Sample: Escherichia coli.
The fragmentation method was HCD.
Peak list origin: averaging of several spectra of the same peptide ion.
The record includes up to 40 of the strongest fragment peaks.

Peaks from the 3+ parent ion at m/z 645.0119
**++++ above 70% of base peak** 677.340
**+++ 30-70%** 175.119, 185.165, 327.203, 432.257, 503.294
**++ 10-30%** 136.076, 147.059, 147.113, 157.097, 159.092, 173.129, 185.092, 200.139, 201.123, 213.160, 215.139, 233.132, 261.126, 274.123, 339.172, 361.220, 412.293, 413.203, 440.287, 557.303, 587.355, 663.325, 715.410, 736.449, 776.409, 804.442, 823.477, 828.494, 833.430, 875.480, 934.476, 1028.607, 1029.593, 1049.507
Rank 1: VLNIFPSIDTGVC[Propionamide]AASVR
Confidence in the match: 0.99
Chemical formula: C85H141N23O26S | Bonds covered: 13 of 17
Marked peaks:
mz,ion
157.097,internal GV
173.129,internal SI-CO
175.119,y1
185.092,internal PS
185.165,a2
201.123,internal SI
213.160,b2
274.123,internal VC[Propionamide]
327.203,b3
339.172,y6++
361.220,y3
412.293,a4
413.203,internal PSID
432.257,y4
440.287,b4
503.294,y5
587.355,b5
677.340,y6
776.409,y7
833.430,y8
934.476,y9
1049.507,y10